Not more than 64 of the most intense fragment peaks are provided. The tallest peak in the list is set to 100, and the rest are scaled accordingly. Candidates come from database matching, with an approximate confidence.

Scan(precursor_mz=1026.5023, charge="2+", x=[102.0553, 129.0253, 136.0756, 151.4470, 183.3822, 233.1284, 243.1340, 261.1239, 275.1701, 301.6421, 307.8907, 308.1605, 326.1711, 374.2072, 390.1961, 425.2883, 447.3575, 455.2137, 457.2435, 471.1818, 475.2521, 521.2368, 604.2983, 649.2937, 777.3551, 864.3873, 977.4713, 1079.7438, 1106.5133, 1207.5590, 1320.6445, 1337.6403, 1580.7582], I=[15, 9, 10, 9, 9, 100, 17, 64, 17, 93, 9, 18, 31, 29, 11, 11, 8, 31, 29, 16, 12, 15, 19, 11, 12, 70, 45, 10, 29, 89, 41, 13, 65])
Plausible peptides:
#1 QTLEPYLTEISQQMDQK (very strong, 99%)
Mods: none
Formula: C88H142N22O32S
Calculated monoisotopic mass: 2050.9881 Da
Precursor error: +0.9 ppm
Explained intensity: 76%
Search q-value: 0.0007
Neutral mass: 2050.990 Da
Order not fixed by the main ion series: Q1-E4, P5-Y6, Q16-K17
Peak annotations: 233.1284: int PY-CO, 1207.5590: y10, 864.3873: y7, 1580.7582: y13, 261.1239: int PY, 977.4713: y8, 1320.6445: y11, 326.1711: b3-NH3, 455.2137: b4-NH3, 1106.5133: y9, 374.2072: int PYL, 604.2983: int PYLTE, 275.1701: y2, 243.1340: int LE, 521.2368: y4, 102.0553: E immonium, 777.3551: y6, 475.2521: int PYLT, 649.2937: y5, 390.1961: y3, 136.0756: Y immonium

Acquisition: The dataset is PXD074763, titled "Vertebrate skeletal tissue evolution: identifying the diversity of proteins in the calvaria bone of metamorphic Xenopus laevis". The sample is from Xenopus laevis. Sample conditions: material: calvaria bone (frontoparietal); time: stage NF60 (metamorphic tadpole). The proteins were cleaved with trypsin. Source instrument: Q Exactive HF-X. Note that fragments of known charge are reported as if singly charged.